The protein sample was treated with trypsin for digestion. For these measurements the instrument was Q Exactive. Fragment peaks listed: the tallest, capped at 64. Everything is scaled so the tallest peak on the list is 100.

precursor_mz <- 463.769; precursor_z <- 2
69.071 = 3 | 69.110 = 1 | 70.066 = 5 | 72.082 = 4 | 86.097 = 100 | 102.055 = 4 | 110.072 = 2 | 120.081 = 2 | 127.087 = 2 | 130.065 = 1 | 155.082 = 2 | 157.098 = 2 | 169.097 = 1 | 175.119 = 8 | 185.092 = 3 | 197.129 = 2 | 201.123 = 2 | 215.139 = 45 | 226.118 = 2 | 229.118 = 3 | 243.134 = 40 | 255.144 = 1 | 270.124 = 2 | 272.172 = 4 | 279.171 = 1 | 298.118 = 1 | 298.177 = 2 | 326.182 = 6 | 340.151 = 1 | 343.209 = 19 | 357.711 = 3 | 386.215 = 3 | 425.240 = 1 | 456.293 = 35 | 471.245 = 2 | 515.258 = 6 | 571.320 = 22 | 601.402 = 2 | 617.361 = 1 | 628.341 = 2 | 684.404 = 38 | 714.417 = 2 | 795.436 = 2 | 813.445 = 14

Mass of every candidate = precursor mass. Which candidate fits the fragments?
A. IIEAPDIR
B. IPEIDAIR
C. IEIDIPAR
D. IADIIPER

Answer: C

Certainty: 95%
What each peak is: immonium P = 70.066, immonium L/I = 86.097, immonium E = 102.055, internal-PA = 169.097, y1 = 175.119, internal-ID-CO = 201.123, a2 = 215.139, internal-ID = 229.118, b2 = 243.134, y3-NH3 = 326.182, y3 = 343.209, y4 = 456.293, b4 = 471.245, y5 = 571.320, y6 = 684.404, y7-H2O = 795.436, y7 = 813.445